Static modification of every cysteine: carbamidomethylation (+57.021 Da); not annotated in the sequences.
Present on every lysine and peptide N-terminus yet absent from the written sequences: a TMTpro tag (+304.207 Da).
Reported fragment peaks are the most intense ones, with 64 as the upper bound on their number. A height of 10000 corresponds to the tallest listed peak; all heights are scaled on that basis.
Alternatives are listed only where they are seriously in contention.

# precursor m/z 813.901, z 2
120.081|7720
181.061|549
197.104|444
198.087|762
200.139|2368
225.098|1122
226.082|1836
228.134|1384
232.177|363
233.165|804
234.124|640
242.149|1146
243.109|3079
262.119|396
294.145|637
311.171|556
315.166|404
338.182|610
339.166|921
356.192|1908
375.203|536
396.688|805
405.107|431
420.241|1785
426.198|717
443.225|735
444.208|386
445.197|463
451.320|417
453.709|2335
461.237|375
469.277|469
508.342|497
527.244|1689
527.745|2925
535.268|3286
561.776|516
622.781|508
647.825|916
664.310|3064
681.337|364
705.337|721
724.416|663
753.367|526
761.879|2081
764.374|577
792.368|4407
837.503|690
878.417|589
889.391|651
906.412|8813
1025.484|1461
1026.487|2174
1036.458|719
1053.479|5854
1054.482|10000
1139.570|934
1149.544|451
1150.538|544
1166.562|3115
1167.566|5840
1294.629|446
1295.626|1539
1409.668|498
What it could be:
- DDEQNFIQNLS 0.99
Explained intensity: 55%; Protein: Exportin-1 (Xpo1, Q6P5F9); Species: Mus musculus; Observed mass: 1625.787 Da; Termini: one end was not made by the enzyme; Residues whose order the peaks leave open: N9-S11
Labelled peaks:
  120.081 Imm-F
  200.139 internal-NL-CO
  228.134 internal-NL
  234.124 internal-NF-CO
  242.149 internal-IQ
  243.109 internal-QN
  262.119 internal-NF
  315.166 y(3)-H2O
  356.192 internal-IQN
  375.203 internal-NFI
  420.241 b(1)
  443.225 y(4)-H2O
  444.208 y(4)-NH3
  461.237 y(4)
  469.277 internal-IQNL
  535.268 b(2)
  664.310 b(3)
  764.374 a(4)
  792.368 b(4)
  878.417 a(5)
  889.391 b(5)-NH3
  906.412 b(5)
  1025.484 a(6)
  1036.458 b(6)-NH3
  1053.479 b(6)
  1149.544 b(7)-NH3
  1150.538 b(7)-NH3 13C
  1166.562 b(7)
  1294.629 b(8)

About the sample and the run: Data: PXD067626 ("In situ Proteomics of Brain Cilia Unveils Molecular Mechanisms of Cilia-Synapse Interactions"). Organism of origin: Mus musculus. Sample conditions: extract: streptavidin-enriched biotinylated proteins; fraction: fraction 2. Protease: trypsin. Fragmented using HCD.